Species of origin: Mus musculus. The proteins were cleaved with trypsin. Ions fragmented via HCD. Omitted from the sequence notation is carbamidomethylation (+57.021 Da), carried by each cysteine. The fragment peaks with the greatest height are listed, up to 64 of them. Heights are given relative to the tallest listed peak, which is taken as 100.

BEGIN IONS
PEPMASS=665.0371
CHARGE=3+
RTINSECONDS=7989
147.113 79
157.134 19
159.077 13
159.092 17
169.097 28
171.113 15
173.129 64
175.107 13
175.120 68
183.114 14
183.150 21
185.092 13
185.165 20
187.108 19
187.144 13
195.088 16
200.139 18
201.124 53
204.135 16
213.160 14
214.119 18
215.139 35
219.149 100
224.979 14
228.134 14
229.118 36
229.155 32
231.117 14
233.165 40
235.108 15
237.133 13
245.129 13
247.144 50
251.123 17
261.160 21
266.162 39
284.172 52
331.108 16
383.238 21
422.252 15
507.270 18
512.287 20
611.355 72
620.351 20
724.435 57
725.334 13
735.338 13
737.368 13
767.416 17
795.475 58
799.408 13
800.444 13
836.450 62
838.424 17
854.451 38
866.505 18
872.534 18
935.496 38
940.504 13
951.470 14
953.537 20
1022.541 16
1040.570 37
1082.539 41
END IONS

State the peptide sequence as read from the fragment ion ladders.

With m/z 665.0371 and charge 3+, the precursor has a neutral mass of 1992.089 Da.

From the C-terminus, the y series, with water plus one proton (19.018) as its origin:
y1 147.113: +128.095 = K
y2 284.172: +137.059 = H
y3 383.238: +99.066 = V
y4 512.287: +129.049 = E
y5 611.355: +99.068 = V
y6 724.435: +113.080 = L/I
y7 795.475: +71.040 = A
y8 866.505: +71.030 = A
Interval from the last y ion to the full peptide (MH+): 1126.59 = a stretch of undetermined residues

Beginning at a proton (1.007), read the b ions from the N-terminus:
b2 214.119: +213.112 = possibly G + R, or N + V
b 507.270: +293.151 = possibly H + R
b 620.351: +113.081 = L/I
b 767.416: +147.065 = F
b 854.451: +87.035 = S
b 953.537: +99.086 = V
b 1040.570: +87.033 = S

From b 1040.570, y 866.505 and the neutral mass: 87.03 = S

These singly charged ions give only part of the sequence: (213.112 Da)(293.151 Da)LFSVSSAALVEVHK. Read L as L or I.

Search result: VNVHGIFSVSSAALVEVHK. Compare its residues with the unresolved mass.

213.112 Da is VN, whose residues add up to 213.111.
293.151 Da is VHG, whose residues add up to 293.149.
The peptide's calculated mass is 1992.079 Da.

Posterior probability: 99%
Fragment assignments:
147.113  y1
284.172  y2
383.238  y3
512.287  y4
611.355  y5
724.435  y6
795.475  y7
866.505  y8
214.119  b2
507.270  b5
620.351  b6
767.416  b7
854.451  b8
953.537  b9
1040.570  b10
266.162  y2-H2O
245.129  b5-H2O 2+
836.450  b8-H2O
935.496  b9-H2O
1022.541  b10-H2O